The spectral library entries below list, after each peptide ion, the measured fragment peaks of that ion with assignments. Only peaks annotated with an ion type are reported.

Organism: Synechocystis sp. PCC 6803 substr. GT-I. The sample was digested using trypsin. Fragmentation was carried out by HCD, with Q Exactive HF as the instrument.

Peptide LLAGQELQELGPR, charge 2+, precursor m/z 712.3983
199.181(100) = a2
1197.623(95) = y11
227.176(79) = b2
1126.586(63) = y10
941.506(58) = y8
812.463(47) = y7
329.193(41) = y3
699.379(41) = y6
571.320(25) = y5
442.278(22) = y4
1069.566(17) = y9
257.125(14) = internal-AGQ
101.071(13) = Imm-Q
298.213(12) = b3
186.087(12) = internal-GQ
272.172(10) = y2
155.082(10) = internal-GP
386.167(9) = internal-AGQE
499.253(8) = internal-QELQ
370.209(8) = internal-LAGQ
242.150(7) = internal-LQ
129.066(7) = internal-AG
175.119(7) = y1
315.130(7) = internal-GQE
612.334(6) = b6
1180.598(6) = y11-17
185.129(6) = internal-LA
526.280(6) = y9-18^2+
157.134(5) = internal-LA-28
1109.559(5) = y10-17
258.109(5) = internal-QE
1052.541(5) = y9-17
371.191(5) = internal-QEL
682.350(4) = y6-17
268.165(4) = internal-LGP
555.282(4) = y10-17^2+
923.500(4) = y8-18
483.292(4) = b5
Confidence: very high, 99%

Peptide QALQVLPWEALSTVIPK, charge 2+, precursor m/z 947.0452
1240.695(100) = y11
523.288(72) = b5-17
424.219(68) = b4-17
244.166(23) = y2
1353.780(21) = y12
296.161(17) = b3-17
242.150(12) = internal-LQ
313.188(9) = b3
597.300(8) = internal-PWEAL
620.851(8) = y11^2+
484.219(7) = internal-PWEA
636.370(7) = b6-17
413.182(6) = internal-PWE
1452.834(5) = y13
357.249(5) = y3
644.399(4) = y6
757.484(4) = y7
828.518(4) = y8
200.140(2) = internal-QV-28
341.219(2) = internal-LQV
228.135(2) = internal-QV
684.335(2) = internal-PWEALS
957.563(2) = y9
147.113(1) = y1
Confidence: very high, 99%